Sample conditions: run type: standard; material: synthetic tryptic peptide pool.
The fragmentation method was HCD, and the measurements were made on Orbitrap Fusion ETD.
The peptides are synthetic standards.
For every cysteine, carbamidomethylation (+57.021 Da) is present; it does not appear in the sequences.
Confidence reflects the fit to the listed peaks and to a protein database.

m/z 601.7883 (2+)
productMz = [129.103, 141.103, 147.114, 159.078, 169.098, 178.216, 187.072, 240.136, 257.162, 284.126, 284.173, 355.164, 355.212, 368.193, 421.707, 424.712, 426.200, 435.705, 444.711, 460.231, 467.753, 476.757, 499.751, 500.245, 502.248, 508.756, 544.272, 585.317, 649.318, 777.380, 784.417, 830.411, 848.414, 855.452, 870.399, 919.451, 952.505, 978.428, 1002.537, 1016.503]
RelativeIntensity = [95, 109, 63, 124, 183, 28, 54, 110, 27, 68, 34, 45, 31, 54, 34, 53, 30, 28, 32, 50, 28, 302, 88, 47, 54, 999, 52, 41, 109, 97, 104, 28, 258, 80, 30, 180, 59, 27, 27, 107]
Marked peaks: 129.103 is y1-H2O | 141.103 is internal AP-CO | 147.114 is y1 | 159.078 is a2 | 169.098 is internal AP | 187.072 is b2 | 240.136 is internal APA | 284.126 is b3 | 284.173 is y2 | 355.164 is b4 | 355.212 is y3 | 368.193 is internal PAAQ | 424.712 is y7²⁺ | 426.200 is b5 | 460.231 is y8²⁺ | 476.757 is y9-CH4SO²⁺ | 500.245 is y9-NH3²⁺ | 502.248 is y4 | 508.756 is y9²⁺ | 544.272 is y10²⁺ | 585.317 is y5-CH4SO | 649.318 is y5 | 777.380 is y6 | 784.417 is y7-CH4SO | 848.414 is y7 | 855.452 is y8-CH4SO | 919.451 is y8 | 952.505 is y9-CH4SO | 1016.503 is y9
Candidate: DAPAAQFM[Oxidation]AHK (99%)
Chemical formula: C52H79N15O16S | Calculated monoisotopic mass: 1201.5550 Da | Mass error: +5.9 ppm | Matched intensity: 91% | Bonds covered: 10 of 10 | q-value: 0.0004 | Residues whose order the peaks leave open: none